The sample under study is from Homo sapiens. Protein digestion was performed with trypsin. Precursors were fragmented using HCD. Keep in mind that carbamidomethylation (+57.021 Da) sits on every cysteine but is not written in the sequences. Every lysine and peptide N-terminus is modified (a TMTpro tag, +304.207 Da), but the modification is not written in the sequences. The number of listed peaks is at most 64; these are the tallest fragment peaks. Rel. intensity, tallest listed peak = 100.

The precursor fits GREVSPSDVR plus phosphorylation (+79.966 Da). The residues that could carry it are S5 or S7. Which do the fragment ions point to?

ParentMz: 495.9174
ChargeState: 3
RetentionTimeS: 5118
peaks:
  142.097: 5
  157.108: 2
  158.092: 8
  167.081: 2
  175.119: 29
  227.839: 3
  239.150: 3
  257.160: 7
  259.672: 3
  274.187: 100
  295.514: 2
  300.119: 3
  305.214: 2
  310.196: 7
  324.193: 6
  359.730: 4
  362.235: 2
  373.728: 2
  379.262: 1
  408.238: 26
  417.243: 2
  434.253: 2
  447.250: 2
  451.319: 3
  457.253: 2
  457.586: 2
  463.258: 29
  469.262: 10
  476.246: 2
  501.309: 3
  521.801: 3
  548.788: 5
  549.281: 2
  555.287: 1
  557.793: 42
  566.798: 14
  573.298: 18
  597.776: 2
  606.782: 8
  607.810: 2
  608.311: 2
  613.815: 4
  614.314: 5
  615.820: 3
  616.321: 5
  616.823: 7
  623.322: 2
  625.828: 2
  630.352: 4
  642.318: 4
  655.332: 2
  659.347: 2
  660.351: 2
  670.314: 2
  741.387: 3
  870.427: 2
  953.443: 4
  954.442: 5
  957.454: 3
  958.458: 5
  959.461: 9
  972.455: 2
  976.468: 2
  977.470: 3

The observation of y4 at 476.246 and y5 at 573.298 is consistent with S5 and inconsistent with S7. The site is S5: GREVS(ph)PSDVR.

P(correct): 99%
Peak labels: 175.119 -> y1, 274.187 -> y2, 476.246 -> y4, 573.298 -> y5, 362.235 -> b1, 259.672 -> b2^2, 324.193 -> b3^2, 373.728 -> b4^2, 606.782 -> b8^2, 157.108 -> y1-18, 158.092 -> y1-17, 257.160 -> y2-17, 555.287 -> y5-18, 642.318 -> y6-98, 741.387 -> y7-98, 870.427 -> y8-98, 501.309 -> b2-17, 630.352 -> b3-17, 408.238 -> b5-98^2, 557.793 -> b8-98^2, 597.776 -> b8-18^2, 463.258 -> precursor-98^3, 300.119 -> internal PSD, 305.214 -> tag ion